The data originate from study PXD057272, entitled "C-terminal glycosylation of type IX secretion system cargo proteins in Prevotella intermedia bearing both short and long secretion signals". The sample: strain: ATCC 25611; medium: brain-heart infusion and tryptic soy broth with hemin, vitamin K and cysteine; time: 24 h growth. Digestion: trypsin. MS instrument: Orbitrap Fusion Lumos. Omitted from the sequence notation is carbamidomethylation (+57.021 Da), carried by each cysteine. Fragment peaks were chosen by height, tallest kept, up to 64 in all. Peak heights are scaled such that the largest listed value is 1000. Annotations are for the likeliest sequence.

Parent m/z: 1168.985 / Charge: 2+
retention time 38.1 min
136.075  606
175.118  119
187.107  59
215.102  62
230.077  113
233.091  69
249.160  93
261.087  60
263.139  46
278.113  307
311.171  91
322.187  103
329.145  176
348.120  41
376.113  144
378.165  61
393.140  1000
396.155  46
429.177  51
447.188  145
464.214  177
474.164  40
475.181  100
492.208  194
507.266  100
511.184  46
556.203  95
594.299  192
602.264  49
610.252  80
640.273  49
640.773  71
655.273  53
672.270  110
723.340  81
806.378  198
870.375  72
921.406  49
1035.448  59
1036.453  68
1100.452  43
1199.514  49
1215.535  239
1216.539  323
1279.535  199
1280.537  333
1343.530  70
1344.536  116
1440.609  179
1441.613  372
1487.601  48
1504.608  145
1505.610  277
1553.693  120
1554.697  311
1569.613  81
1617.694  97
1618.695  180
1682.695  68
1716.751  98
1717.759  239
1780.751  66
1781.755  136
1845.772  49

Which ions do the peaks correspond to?
175.118 → y1 +R
322.187 → y2 +F
507.266 → y4 +GQ
594.299 → y5 +S
723.340 → y6 +E
870.375 → y7 +M[Oxidation]
1845.772 → y16
278.113 → b2 +YN
393.140 → b3 +D
492.208 → b4 +V
655.273 → b5 +Y
806.378 → y7-CH4SO
1035.448 → y9-CH4SO
261.087 → b2-NH3
376.113 → b3-NH3
475.181 → b4-NH3
921.406 → b8-H2O
464.214 → a4
329.145 → int. NDV
378.165 → int. DVY
136.075 → immonium Y
1036.453 → y9-CH4SO 13C

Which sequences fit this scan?
YNDVYINGAPMNDM[Oxidation]ESGQFR 85%

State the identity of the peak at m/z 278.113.
You are looking at b2 at m/z 278.113, which corresponds to the first 2 residues (YN), charge 1+.

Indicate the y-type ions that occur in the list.
y1, y2, y4, y5, y6, y7 and y16.

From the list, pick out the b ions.
b2, b3, b4 and b5.